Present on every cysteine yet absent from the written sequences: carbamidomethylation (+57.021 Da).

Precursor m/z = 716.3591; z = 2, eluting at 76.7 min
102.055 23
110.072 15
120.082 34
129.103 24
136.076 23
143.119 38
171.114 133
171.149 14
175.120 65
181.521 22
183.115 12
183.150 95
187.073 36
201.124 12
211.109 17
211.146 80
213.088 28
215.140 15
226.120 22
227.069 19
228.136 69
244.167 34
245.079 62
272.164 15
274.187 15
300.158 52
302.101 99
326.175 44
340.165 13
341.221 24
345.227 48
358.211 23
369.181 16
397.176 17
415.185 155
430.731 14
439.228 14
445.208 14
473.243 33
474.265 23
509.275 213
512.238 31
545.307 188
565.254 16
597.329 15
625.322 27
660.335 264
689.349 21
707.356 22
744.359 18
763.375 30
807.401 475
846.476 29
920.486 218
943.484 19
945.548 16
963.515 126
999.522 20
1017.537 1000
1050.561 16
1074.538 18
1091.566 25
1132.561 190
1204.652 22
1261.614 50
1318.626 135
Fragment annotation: 175.120 (y1 +R), 274.187 (y2 +V), 345.227 (y3 +A), 474.265 (y4 +E), 545.307 (y5 +A), 660.335 (y6 +D), 807.401 (y7 +F), 920.486 (y8 +L), 1017.537 (y9 +P), 509.275 (y9²⁺), 1132.561 (y10 +D), 1261.614 (y11 +E), 1318.626 (y12 +G), 171.114 (b2 +LG), 300.158 (b3 +E), 415.185 (b4 +D), 512.238 (b5 +P), 625.322 (b6 +L), 999.522 (y9-H2O), 397.176 (b4-H2O), 143.119 (a2), 272.164 (a3), 597.329 (a6), 707.356 (p-H2O²⁺), 183.150 (int PL-CO), 187.073 (int GE), 211.146 (int PL), 213.088 (int DP), 227.069 (int ED-H2O), 245.079 (int ED), 302.101 (int GED), 326.175 (int DPL), 473.243 (int DPLF), 102.055 (Imm-E), 120.082 (Imm-F)
Best candidate: LGEDPLFDAEAVR
Match confidence: almost certain
PTMs: none; Molecular formula: C63H98N16O22; Precursor error: -0.4 ppm; Explained intensity: 84%; Bond coverage: 12 of 12; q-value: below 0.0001; Protein: Lipase (TGME49_262400, S8F4M1); Protein's organism: Toxoplasma gondii; Stretches of unproven order: none

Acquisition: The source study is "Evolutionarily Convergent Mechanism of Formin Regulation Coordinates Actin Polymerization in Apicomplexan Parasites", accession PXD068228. The sample was obtained from Toxoplasma gondii ME49. Experimental condition: strain: ME49; extract: in-gel tryptic digest. For digestion, trypsin was used. Instrument of acquisition: Orbitrap Eclipse.